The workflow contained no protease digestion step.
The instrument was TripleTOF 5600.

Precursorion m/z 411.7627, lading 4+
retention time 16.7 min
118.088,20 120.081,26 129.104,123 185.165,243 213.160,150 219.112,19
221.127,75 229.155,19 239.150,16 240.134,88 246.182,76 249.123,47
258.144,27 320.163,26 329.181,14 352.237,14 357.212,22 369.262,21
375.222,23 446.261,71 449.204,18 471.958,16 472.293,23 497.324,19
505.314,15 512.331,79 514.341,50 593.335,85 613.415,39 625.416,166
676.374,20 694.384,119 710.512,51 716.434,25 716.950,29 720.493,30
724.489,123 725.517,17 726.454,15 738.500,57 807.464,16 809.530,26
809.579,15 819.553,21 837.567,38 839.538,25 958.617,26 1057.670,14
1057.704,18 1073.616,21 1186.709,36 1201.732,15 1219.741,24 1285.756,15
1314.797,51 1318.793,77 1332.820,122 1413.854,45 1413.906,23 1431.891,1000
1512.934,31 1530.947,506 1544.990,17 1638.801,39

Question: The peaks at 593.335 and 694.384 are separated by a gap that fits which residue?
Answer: The separation is 101.049, consistent with threonine (T) at residue mass 101.048.

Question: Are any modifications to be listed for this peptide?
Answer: Negative.

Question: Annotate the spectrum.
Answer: [(118.088, "y1 +V"), (246.182, "y2 +K"), (375.222, "y3 +E"), (446.261, "y4 +A"), (593.335, "y5 +F"), (694.384, "y6 +T"), (807.464, "y7 +I"), (1318.793, "y12"), (1431.891, "y13 +I"), (716.434, "y13(2+)"), (1530.947, "y14 +V"), (213.160, "b2 +IV"), (837.567, "b8"), (229.155, "y2-NH3"), (357.212, "y3-H2O"), (676.374, "y6-H2O"), (1413.854, "y13-H2O"), (1512.934, "y14-H2O"), (819.553, "b8-H2O"), (185.165, "a2"), (809.579, "a8"), (219.112, "int FA"), (221.127, "int TF-CO"), (240.134, "int EK-H2O"), (249.123, "int TF"), (258.144, "int EK"), (320.163, "int TFA"), (329.181, "int AEK"), (369.262, "int IVR"), (449.204, "int TFAE"), (120.081, "Imm-F")]

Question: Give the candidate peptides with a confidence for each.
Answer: IVIVRAGKITFAEKV - high

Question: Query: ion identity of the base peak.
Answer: Ion y13 is the peak at m/z 1431.891: the last 13 residues (IVRAGKITFAEKV), charge 1+.